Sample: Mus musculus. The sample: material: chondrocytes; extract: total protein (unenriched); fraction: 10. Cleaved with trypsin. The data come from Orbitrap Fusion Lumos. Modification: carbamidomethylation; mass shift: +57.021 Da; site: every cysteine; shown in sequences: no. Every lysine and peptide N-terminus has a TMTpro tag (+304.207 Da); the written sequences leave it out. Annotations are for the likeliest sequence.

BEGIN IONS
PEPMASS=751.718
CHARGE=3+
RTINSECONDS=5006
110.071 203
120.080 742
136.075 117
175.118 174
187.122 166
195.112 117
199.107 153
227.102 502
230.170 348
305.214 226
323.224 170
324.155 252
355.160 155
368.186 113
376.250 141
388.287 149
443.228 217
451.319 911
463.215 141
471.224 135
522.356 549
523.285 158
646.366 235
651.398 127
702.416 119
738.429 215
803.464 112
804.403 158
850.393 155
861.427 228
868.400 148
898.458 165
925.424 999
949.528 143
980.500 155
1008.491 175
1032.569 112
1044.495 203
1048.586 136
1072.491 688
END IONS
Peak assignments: F immonium at 120.080 | intact tag at 305.214 | b1 at 376.250 | y1 at 451.319 | y2 at 522.356 | b2 at 523.285 | y3 at 651.398 | y4 at 738.429 | b5-CH4SO at 804.403 | b5-H2O at 850.393 | b6-CH4SO at 861.427 | b5 at 868.400 | y5 at 898.458 | b6 at 925.424 | y6-NH3 at 980.500 | b7-CH4SO at 1008.491 | a7 at 1044.495 | b7 at 1072.491
Proposed sequence: AM[Oxidation]TEDGFLAVCSEAK (confidence 0.99)
Elemental formula: C84[13C]14H159N19[15N]4O32S2 | Theoretical neutral mass: 2252.1314 Da | Matched intensity: 61% | Observed mass: 2252.132 Da | Order not fixed by the main ion series: T3-D5, L8-V10